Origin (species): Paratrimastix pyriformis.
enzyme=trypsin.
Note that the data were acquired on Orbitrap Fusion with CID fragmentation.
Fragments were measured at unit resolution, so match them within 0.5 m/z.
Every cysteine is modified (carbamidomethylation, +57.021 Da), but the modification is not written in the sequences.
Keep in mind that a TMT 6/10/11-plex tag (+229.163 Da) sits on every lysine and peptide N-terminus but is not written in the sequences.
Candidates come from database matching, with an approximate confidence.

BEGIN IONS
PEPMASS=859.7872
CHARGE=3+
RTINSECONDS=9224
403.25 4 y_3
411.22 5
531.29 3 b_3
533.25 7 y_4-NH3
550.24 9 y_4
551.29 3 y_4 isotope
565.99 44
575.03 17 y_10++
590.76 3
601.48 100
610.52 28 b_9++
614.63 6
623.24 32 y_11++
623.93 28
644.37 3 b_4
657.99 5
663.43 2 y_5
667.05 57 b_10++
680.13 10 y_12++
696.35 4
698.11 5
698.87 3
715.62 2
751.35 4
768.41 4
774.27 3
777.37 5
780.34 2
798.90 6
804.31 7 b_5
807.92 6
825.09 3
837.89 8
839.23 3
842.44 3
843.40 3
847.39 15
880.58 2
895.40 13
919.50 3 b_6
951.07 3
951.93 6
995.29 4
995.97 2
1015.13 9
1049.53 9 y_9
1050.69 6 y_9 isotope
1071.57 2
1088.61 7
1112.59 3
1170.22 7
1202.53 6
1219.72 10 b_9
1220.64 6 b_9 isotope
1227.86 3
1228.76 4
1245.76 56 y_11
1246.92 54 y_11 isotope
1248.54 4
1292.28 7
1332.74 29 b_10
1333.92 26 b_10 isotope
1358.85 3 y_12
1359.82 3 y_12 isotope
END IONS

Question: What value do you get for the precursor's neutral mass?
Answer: The calculation (m/z − 1.00728) × 3 returns 2576.340 Da.

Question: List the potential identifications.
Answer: SVDLCDQTAIPVGTDLLFEVR
Estimated probability: 0.99

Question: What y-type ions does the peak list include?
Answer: y3, y4, y5, y9, y10, y11 and y12.

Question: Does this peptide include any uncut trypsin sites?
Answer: None present.

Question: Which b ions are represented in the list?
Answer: b3, b4, b5, b6, b9 and b10.